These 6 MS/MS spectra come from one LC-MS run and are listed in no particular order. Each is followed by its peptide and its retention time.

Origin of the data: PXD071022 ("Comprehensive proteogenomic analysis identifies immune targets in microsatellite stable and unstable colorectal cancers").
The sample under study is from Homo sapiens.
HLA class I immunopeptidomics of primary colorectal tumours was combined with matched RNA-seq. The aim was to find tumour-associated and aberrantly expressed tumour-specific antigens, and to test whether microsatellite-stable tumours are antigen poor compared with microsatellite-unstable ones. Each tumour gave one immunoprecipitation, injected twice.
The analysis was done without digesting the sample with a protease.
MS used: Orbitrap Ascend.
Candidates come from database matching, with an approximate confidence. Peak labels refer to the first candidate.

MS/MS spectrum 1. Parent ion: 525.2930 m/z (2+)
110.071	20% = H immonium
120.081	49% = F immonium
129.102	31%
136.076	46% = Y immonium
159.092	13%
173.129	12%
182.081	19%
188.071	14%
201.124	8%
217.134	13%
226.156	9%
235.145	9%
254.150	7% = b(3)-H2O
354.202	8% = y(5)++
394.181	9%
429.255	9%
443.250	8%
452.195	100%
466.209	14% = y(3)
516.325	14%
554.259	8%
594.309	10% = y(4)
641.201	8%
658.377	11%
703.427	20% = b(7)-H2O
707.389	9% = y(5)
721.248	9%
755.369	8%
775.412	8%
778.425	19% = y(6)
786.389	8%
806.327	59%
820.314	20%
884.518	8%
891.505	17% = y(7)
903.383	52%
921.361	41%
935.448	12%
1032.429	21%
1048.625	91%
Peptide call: GTIAIKHYF
Confidence: firm
Recorded at 63.1 min

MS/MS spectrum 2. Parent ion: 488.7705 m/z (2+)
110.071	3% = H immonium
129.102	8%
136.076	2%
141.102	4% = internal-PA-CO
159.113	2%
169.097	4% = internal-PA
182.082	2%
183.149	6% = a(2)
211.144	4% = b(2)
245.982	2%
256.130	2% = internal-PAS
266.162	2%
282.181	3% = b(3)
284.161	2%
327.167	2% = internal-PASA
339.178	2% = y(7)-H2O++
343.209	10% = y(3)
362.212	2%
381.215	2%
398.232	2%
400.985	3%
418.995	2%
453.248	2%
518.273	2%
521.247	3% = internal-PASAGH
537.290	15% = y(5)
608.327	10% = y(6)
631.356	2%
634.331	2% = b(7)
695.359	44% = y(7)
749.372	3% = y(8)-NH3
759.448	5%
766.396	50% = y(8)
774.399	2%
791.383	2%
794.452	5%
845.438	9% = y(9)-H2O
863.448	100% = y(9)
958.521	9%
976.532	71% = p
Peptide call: LPASAGHPRA
Confidence: firm
Recorded at 17.2 min

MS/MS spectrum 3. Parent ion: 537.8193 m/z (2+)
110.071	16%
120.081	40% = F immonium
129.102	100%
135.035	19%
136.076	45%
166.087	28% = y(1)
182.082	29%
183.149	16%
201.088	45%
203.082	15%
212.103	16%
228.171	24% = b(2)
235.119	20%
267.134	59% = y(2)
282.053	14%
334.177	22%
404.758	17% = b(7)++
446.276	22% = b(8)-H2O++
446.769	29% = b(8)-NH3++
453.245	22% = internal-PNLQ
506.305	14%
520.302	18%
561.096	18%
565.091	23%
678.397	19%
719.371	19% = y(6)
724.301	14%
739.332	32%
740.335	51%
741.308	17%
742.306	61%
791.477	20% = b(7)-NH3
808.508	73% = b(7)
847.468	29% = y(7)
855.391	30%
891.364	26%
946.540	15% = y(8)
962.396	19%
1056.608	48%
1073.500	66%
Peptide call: KVKPNLQTF
Confidence: firm
Recorded at 42.7 min

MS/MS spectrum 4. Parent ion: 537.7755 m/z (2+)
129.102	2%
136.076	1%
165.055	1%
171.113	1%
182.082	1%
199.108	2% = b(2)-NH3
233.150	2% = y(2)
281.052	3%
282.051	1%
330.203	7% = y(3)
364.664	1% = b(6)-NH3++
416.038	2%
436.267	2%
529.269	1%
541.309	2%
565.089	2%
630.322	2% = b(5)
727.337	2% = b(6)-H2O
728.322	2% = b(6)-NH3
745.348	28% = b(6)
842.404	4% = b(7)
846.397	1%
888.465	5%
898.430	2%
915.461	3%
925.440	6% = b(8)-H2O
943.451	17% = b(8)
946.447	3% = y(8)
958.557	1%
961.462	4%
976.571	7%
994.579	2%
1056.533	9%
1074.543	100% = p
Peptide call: KSREEDPTL
Confidence: firm
Recorded at 25.2 min

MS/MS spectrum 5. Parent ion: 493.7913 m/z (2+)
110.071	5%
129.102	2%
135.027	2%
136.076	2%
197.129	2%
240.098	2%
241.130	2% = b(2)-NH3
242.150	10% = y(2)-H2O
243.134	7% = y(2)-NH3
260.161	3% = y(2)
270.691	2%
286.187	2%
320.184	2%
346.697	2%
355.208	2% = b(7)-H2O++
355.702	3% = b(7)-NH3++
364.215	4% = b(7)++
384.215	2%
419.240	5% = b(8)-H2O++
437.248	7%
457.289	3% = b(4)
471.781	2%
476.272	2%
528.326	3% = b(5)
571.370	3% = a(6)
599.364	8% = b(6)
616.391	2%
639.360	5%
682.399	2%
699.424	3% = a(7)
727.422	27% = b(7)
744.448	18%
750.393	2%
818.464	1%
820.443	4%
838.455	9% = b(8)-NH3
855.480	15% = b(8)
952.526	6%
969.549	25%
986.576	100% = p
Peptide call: TRKAAAQQL
Confidence: firm
Recorded at 14.9 min

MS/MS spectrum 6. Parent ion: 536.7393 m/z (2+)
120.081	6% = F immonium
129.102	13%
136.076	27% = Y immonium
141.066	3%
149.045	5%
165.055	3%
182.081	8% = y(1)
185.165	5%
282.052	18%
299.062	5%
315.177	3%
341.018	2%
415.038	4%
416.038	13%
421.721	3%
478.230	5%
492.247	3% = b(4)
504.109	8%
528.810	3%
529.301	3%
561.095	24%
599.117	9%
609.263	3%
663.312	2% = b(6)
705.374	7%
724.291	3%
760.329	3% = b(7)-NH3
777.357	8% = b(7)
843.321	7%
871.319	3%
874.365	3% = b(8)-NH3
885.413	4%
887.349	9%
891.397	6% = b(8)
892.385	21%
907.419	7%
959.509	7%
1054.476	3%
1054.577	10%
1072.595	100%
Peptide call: KSFEGNNNY
Confidence: firm
Recorded at 29.2 min